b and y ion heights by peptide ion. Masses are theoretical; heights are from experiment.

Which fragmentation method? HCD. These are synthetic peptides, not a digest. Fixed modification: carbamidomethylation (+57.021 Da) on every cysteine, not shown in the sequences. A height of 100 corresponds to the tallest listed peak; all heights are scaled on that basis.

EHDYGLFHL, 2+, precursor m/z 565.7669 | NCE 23
132.102 [4] <y1>
267.109 [70] <b2>
269.161 [45] <y2>
382.136 [23] <b3>
416.229 [17] <y3>
500.220 [77] <b8(2+)>
501.246 [53] <y8(2+)>
529.313 [5] <y4>
545.199 [9] <b4>
586.335 [34] <y5>
715.305 [12] <b6>
749.398 [43] <y6>
862.373 [37] <b7>
864.425 [100] <y7>

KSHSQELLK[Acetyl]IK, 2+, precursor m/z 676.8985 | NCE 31
147.113 [53] <y1>
216.134 [5] <b2>
260.197 [41] <y2>
353.193 [18] <b3>
405.709 [6] <b7(2+)>
430.302 [28] <y3>
440.225 [5] <b4>
543.386 [21] <y4>
547.304 [56] <b9(2+)>
569.335 [100] <y9(2+)>
603.846 [29] <b10(2+)>
612.851 [71] <y10(2+)>
656.471 [15] <y5>
697.326 [8] <b6>
785.513 [22] <y6>
810.410 [19] <b7>
913.572 [27] <y7>
923.495 [51] <b8>
1000.604 [76] <y8>
1093.600 [44] <b9>
1137.663 [18] <y9>
1206.684 [32] <b10>
1224.695 [26] <y10>

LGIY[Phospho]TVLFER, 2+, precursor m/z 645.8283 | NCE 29
171.113 [11] <b2>
175.119 [10] <y1>
284.197 [7] <b3>
304.162 [15] <y2>
451.230 [43] <y3>
527.227 [14] <b4>
560.776 [78] <y8(2+)>
564.314 [46] <y4>
589.286 [49] <y9(2+)>
628.274 [2] <b5>
663.382 [26] <y5>
727.343 [10] <b6>
764.430 [48] <y6>
840.427 [3] <b7>
1007.460 [100] <y7>
1120.544 [12] <y8>
1177.565 [26] <y9>